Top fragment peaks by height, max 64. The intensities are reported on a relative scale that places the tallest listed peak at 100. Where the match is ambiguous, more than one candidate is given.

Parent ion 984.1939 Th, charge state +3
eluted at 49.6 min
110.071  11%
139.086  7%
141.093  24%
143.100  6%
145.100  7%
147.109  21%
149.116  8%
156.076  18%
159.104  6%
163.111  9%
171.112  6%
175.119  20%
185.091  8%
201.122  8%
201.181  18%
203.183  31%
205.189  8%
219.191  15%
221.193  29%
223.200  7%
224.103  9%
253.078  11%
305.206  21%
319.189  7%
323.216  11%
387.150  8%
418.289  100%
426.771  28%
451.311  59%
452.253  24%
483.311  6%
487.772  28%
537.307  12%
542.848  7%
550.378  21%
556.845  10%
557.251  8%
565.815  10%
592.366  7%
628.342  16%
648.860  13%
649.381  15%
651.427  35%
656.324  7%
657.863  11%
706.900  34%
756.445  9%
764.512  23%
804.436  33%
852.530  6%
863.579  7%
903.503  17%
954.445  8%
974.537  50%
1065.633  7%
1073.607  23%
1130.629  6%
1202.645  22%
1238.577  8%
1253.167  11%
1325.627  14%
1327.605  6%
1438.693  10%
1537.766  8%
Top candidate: [iTRAQ8plex]-K[iTRAQ8plex]DLFANN[Deamidated]VLSGGTTMYPGIADR isolated at M+1
Certainty: probable
Alternatives: [iTRAQ8plex]-K[iTRAQ8plex]DLFAN[Deamidated]NVLSGGTTMYPGIADR isolated at M+1 - unlikely
Modified residues: an iTRAQ 8-plex tag on the N-terminus, an iTRAQ 8-plex tag on K1 and deamidation on N7 | Formula: C116[13C]14H209N33[15N]2O40S | Matched intensity: 18% | Backbone bonds with an ion: 11 of 21 | Order not fixed by the main ion series: K1-D2, G11-Y16, P17-D21
Peaks accounted for under the best match:
- 175.12: y1
- 426.77: b2++
- 483.31: b3++
- 556.85: b4++
- 592.37: b5++
- 628.34: y6
- 649.38: b6++
- 706.90: b7++
- 756.45: b8++
- 852.53: b2
- 1238.58: y12
- 1325.63: y13
- 1438.69: y14
- 1537.77: y15

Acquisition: Sample origin: Penaeus vannamei. Conditions of this sample: material: hepatopancreas; treatment: white spot syndrome virus infection; time: 12 h post infection. Proteins were proteolysed with trypsin. Instrument used: Q Exactive HF.